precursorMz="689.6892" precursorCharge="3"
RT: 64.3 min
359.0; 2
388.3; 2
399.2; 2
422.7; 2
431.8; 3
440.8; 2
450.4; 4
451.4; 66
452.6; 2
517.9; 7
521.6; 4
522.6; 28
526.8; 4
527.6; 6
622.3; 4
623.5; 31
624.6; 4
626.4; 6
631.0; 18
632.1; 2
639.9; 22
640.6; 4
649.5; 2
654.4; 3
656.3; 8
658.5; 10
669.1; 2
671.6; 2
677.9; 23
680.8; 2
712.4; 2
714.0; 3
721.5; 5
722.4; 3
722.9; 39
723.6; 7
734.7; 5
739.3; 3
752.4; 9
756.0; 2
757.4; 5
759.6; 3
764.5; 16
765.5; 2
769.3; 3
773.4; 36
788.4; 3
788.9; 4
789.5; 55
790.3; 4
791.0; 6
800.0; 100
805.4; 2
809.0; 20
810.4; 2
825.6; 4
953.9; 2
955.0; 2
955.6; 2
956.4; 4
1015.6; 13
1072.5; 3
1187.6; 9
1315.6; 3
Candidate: (tmtpro)-SSFYPEGDQETAK(tmtpro)
P(correct): 99%
Could also be: none close
Mods: a TMTpro tag on the N-terminus and a TMTpro tag on K13; Calculated mass: 2066.0453 Da; Mass error: +0.2 ppm; Backbone bonds with an ion: 9 of 12; From protein: Bcl-2-associated transcription factor 1 (Bclaf1, Q8K019); Residues: 318-330; Protein's organism: Mus musculus; Observed mass: 2066.046 Da
Annotation: 800.0 -> b(12)-H2O²⁺; 451.4 -> y(1); 789.5 -> b(4); 722.9 -> b(10)²⁺; 773.4 -> b(11)²⁺; 623.5 -> y(3); 522.6 -> y(2); 639.9 -> y(9)²⁺; 809.0 -> b(12)²⁺; 631.0 -> y(9)-H2O²⁺; 764.5 -> b(11)-H2O²⁺; 1015.6 -> b(6); 658.5 -> b(9)²⁺; 1187.6 -> b(8); 752.4 -> y(4); 517.9 -> y(7)-H2O²⁺; 626.4 -> b(3); 721.5 -> y(10)²⁺; 624.6 -> y(3)+i; 526.8 -> y(7)²⁺; 790.3 -> b(4)+i; 1315.6 -> b(9); 714.0 -> b(10)-H2O²⁺; 1072.5 -> b(7); 440.8 -> y(5)²⁺; 452.6 -> y(1)+i; 649.5 -> b(9)-H2O²⁺

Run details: The sample was sourced from Mus musculus. Recorded for this sample: material: retina; mixed conditions: nine mouse strains at 4, 12 and 18 months, both sexes, plus pooled carrier channel. Proteolysis: trypsin. Precursors were fragmented using CID; instrument: Orbitrap Eclipse. Low-resolution MS/MS; allow 0.5 m/z on fragment masses.